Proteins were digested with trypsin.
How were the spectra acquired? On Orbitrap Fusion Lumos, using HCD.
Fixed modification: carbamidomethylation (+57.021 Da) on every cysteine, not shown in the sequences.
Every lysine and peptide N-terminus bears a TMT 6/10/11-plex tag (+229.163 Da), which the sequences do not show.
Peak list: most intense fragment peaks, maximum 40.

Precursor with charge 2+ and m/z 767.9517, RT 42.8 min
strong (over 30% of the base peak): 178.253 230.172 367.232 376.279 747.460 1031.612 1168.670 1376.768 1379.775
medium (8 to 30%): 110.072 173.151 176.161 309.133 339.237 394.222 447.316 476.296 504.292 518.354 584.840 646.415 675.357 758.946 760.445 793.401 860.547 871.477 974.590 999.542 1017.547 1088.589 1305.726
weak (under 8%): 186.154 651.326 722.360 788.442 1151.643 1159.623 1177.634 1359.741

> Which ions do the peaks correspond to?
m/z 376.279: y1 +K
m/z 447.316: y2 +A
m/z 518.354: y3 +A
m/z 646.415: y4 +Q
m/z 747.460: y5 +T
m/z 860.547: y6 +I
m/z 974.590: y7 +N
m/z 1031.612: y8 +G
m/z 1168.670: y9 +H
m/z 584.840: y9^2
m/z 367.232: b1 +H
m/z 504.292: b2 +H
m/z 675.357: b4 +GN
m/z 788.442: b5 +I
m/z 1017.547: b7 +TQ
m/z 1088.589: b8 +A
m/z 1159.623: b9 +A
m/z 1151.643: y9-NH3
m/z 871.477: b6-H2O
m/z 999.542: b7-H2O
m/z 339.237: a1
m/z 476.296: a2
m/z 760.445: a5
m/z 758.946: p-H2O^2
m/z 309.133: int(HGN)
m/z 110.072: imm. H
m/z 230.172: cleaved tag

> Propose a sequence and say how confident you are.
HHGNITQAAK [very strong]

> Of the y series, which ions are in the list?
y1, y2, y3, y4, y5, y6, y7, y8 and y9.

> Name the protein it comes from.
Stage 0 sporulation protein A homolog (Dhaf_0198, B8FZI3), residues 432 to 441.

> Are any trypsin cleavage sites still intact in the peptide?
There are none.

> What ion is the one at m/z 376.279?
m/z 376.279 corresponds to y1, i.e. the last residue (K), charge 1+.